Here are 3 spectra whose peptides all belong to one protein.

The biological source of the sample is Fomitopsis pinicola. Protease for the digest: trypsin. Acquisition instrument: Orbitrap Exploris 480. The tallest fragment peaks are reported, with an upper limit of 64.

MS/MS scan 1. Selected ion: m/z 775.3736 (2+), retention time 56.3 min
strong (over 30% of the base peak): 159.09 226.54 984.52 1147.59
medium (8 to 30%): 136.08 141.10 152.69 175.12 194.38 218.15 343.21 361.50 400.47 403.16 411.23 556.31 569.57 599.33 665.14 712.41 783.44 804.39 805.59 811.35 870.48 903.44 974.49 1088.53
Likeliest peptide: SEWYNSALANAPAR
Estimated confidence: 0.99
Peaks accounted for: 136.08 -> Y immonium | 159.09 -> W immonium | 175.12 -> y1 | 343.21 -> y3 | 403.16 -> b3 | 599.33 -> y6 | 712.41 -> y7 | 783.44 -> y8 | 870.48 -> y9 | 984.52 -> y10 | 1147.59 -> y11

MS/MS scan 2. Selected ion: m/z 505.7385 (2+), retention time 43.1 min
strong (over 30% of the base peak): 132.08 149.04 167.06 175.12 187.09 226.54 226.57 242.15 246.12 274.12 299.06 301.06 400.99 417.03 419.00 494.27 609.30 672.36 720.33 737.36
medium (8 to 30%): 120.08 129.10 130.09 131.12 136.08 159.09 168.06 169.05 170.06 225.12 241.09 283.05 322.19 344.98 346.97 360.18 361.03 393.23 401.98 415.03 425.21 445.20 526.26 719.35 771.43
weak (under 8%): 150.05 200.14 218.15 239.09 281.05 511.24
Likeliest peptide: SWQDTAFR
Estimated confidence: 0.99
Peaks accounted for: 120.08 -> F immonium | 159.09 -> W immonium | 175.12 -> y1 | 246.12 -> a2 | 274.12 -> b2 | 322.19 -> y2 | 360.18 -> y6-H2O 2+ | 393.23 -> y3 | 494.27 -> y4 | 609.30 -> y5 | 719.35 -> y6-H2O | 720.33 -> y6-NH3 | 737.36 -> y6

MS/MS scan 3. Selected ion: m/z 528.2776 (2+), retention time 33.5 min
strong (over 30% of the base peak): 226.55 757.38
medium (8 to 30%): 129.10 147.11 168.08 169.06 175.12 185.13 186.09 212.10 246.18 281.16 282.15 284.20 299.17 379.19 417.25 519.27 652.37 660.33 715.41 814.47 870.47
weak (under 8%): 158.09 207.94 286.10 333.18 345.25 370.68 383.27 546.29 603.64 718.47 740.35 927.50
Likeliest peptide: QGLPNELER
Estimated confidence: 0.99
Peaks accounted for: 158.09 -> a2 | 168.08 -> b2-H2O | 169.06 -> b2-NH3 | 175.12 -> y1 | 186.09 -> b2 | 212.10 -> internal PN | 281.16 -> b3-H2O | 282.15 -> b3-NH3 | 299.17 -> b3 | 370.68 -> y6-NH3 2+ | 379.19 -> y6 2+ | 417.25 -> y3 | 519.27 -> parent-H2O 2+ | 546.29 -> y4 | 660.33 -> y5 | 740.35 -> y6-NH3 | 757.38 -> y6 | 870.47 -> y7 | 927.50 -> y8

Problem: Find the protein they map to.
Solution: Enhancer of mRNA-decapping protein 4 WD40 repeat region domain-containing protein (FOMPIDRAFT_1026825, S8ESN7, Fomitopsis schrenkii).

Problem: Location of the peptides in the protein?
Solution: SEWYNSALANAPAR (808-821), QGLPNELER (1040-1048), SWQDTAFR (1115-1122).

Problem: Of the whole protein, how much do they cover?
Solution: Residue count: 31 covered of 1373 total (2%).